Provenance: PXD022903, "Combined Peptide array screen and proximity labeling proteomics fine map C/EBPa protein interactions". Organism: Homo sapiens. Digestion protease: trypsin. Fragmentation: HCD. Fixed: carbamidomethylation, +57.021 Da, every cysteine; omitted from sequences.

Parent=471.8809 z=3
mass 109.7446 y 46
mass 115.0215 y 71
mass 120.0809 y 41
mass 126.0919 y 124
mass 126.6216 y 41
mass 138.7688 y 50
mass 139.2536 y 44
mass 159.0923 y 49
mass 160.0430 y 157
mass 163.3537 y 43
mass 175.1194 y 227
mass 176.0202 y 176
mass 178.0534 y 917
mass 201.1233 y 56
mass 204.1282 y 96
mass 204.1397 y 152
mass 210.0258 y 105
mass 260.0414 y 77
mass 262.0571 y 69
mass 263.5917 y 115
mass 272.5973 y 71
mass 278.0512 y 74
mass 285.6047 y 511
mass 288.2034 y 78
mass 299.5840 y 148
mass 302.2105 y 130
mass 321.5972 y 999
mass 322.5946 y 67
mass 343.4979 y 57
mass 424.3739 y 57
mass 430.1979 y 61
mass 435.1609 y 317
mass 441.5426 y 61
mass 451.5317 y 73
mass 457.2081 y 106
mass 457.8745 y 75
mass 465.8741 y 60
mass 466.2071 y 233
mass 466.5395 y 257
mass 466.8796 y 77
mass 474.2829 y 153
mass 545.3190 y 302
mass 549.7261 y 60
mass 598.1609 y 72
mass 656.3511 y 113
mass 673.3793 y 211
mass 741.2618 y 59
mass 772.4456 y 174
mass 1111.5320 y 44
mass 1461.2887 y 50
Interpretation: CKGT(ph)DVQAWIR, probability 85%
Modifications: phosphorylation on T4 | Elemental formula: C57H93N18O20PS | Calculated mass: 1412.6272 Da | Precursor error: -4.5 ppm | Bond coverage: 6 of 10 | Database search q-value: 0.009 | Order not fixed by the main ion series: C1-D5
What each peak is: 159.0923 Imm-W, 175.1194 y1, 288.2034 y2, 321.5972 b5(2+), 435.1609 b7(2+), 465.8741 precursor-H2O(3+), 466.2071 precursor-NH3(3+), 466.5395 precursor-NH3(3+)+i, 474.2829 y3, 545.3190 y4, 656.3511 y5-NH3, 673.3793 y5, 741.2618 b6, 772.4456 y6